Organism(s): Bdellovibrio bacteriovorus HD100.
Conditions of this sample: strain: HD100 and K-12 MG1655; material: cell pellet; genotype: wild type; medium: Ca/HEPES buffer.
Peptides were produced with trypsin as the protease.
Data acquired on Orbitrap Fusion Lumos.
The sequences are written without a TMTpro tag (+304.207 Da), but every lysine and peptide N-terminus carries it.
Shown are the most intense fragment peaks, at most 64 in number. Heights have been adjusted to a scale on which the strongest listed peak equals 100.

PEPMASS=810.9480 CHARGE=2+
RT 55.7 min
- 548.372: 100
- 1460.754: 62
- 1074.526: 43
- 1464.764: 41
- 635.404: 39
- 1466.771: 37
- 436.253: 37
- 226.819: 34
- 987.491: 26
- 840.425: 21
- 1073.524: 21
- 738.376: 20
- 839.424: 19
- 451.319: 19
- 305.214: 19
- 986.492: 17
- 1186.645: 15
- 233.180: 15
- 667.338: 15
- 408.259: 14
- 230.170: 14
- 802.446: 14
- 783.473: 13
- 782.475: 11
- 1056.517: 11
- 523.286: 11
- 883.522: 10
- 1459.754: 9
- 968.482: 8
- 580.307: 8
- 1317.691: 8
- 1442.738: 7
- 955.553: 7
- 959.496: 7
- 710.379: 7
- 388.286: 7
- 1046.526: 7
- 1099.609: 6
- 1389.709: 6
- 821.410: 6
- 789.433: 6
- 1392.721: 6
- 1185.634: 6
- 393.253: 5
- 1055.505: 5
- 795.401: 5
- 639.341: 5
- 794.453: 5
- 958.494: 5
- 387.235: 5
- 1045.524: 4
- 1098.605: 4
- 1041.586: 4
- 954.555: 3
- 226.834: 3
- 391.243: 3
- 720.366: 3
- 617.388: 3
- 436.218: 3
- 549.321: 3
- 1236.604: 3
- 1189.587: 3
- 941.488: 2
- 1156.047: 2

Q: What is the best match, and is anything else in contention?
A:
1. MSGSATFSPK | 0.99

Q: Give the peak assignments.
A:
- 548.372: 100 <y2>
- 1460.754: 62 <?>
- 1074.526: 43 <?>
- 1464.764: 41 <?>
- 635.404: 39 <y3>
- 1466.771: 37 <?>
- 436.253: 37 <b1>
- 226.819: 34 <?>
- 987.491: 26 <?>
- 840.425: 21 <?>
- 1073.524: 21 <b8>
- 738.376: 20 <b5>
- 839.424: 19 <b6>
- 451.319: 19 <y1>
- 305.214: 19 <intact tag>
- 986.492: 17 <b7>
- 1186.645: 15 <?>
- 233.180: 15 <?>
- 667.338: 15 <b4>
- 408.259: 14 <a1>
- 230.170: 14 <?>
- 802.446: 14 <?>
- 783.473: 13 <?>
- 782.475: 11 <y4>
- 1056.517: 11 <?>
- 523.286: 11 <b2>
- 883.522: 10 <y5>
- 1459.754: 9 <?>
- 968.482: 8 <b7-H2O>
- 580.307: 8 <b3>
- 1317.691: 8 <?>
- 1442.738: 7 <?>
- 955.553: 7 <?>
- 959.496: 7 <?>
- 710.379: 7 <a5>
- 388.286: 7 <?>
- 1046.526: 7 <?>
- 1099.609: 6 <?>
- 1389.709: 6 <?>
- 821.410: 6 <b6-H2O>
- 789.433: 6 <?>
- 1392.721: 6 <?>
- 1185.634: 6 <y9>
- 393.253: 5 <?>
- 1055.505: 5 <b8-H2O>
- 795.401: 5 <?>
- 639.341: 5 <a4>
- 794.453: 5 <?>
- 958.494: 5 <a7>
- 387.235: 5 <?>
- 1045.524: 4 <a8>
- 1098.605: 4 <y8>
- 1041.586: 4 <y7>
- 954.555: 3 <y6>
- 226.834: 3 <?>
- 391.243: 3 <?>
- 720.366: 3 <b5-H2O>
- 617.388: 3 <y3-H2O>
- 436.218: 3 <?>
- 549.321: 3 <?>
- 1236.604: 3 <?>
- 1189.587: 3 <?>
- 941.488: 2 <?>
- 1156.047: 2 <?>

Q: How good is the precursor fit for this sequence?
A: From the calculated m/z, 810.9492, an error of -1.5 ppm follows.

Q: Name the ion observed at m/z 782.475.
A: m/z 782.475 is labelled y4, which refers to the last 4 residues (FSPK), charge 1+.